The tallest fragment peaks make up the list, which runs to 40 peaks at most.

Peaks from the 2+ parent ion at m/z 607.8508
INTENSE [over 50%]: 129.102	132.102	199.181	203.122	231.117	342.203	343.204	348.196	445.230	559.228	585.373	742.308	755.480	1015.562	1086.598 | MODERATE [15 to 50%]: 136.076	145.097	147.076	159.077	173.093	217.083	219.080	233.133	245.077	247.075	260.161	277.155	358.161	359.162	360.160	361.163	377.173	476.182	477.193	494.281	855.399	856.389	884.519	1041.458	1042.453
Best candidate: KAMEGLPVTIR [confident, 99%]
Modifications: none
Formula: C53H95N15O15S
Calculated monoisotopic mass: 1213.6853 Da
Bonds covered: 5 of 10
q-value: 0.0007
Measured neutral mass: 1213.687 Da
Specificity: one end was not made by the enzyme
Order taken from the database: G5-L6, P7-R11
Peak assignments: {"y_9": 1015.56, "y_10": 1086.60, "y_5": 585.37, "y_7": 755.48, "y_8": 884.52}

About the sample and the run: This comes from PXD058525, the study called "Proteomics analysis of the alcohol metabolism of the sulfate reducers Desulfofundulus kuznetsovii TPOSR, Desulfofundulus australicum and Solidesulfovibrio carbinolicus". Experimental condition: organism: Desulfofundulus kuznetsovii; strain: TPOSR; material: cells; genotype: wild type; treatment: electron donor: butanol; dose: 5 mM; medium: sulfate basal medium with cobalt and vitamin B12; time: mid-exponential phase; setting: 55 °C. Peptides were produced with trypsin as the protease. Fragmentation: HCD; instrument: Orbitrap Exploris 480.